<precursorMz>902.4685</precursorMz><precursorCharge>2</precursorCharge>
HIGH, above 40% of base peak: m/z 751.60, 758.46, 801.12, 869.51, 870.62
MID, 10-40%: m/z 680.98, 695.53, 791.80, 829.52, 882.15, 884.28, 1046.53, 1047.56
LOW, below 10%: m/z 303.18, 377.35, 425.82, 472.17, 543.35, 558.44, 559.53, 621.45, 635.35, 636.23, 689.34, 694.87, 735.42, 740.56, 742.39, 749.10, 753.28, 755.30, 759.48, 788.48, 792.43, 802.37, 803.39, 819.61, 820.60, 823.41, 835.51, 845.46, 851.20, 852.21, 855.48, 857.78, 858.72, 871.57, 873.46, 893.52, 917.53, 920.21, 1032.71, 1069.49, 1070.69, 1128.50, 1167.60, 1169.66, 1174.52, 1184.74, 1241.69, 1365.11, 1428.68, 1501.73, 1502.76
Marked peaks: 303.18 = y4; 735.42 = y8; 1046.53 = y11; 1174.52 = y12; 543.35 = b3; 758.46 = b5; 855.48 = b6; 1069.49 = b8; 1184.74 = b9; 1241.69 = b10; 1501.73 = b12; 1428.68 = y15-NH3; 740.56 = b5-H2O; 1167.60 = b9-NH3; 893.52 = p-H2O++; 759.48 = b5 M+1; 1047.56 = y11 M+1; 1502.76 = b12 M+1
Match: (tmt)-ELASQPDVDGFLVGGA [99%]
Chemical formula: C77[13C]4H127N18[15N]O27
Theoretical neutral mass: 1802.9253 Da
Mass error: -1.6 ppm
Explained intensity: 24%
Bonds covered: 8 of 15
Precursor neutral mass: 1802.922 Da
Cleavage: one end was not made by the enzyme
Order taken from the database: E1-A3, D7-V8, F11-L12, V13-A16

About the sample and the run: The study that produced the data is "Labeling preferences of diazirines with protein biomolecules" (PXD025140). The sample was obtained from Homo sapiens. Sample details: strain: SK-N-SH; material: cells; extract: streptavidin enrichment of probe-labelled proteins, tryptic peptides; fraction: fraction 2. Peptides were produced with trypsin as the protease. For these measurements the instrument was Orbitrap Fusion and fragmentation was done by CID. Fragment tolerance: 0.5 m/z.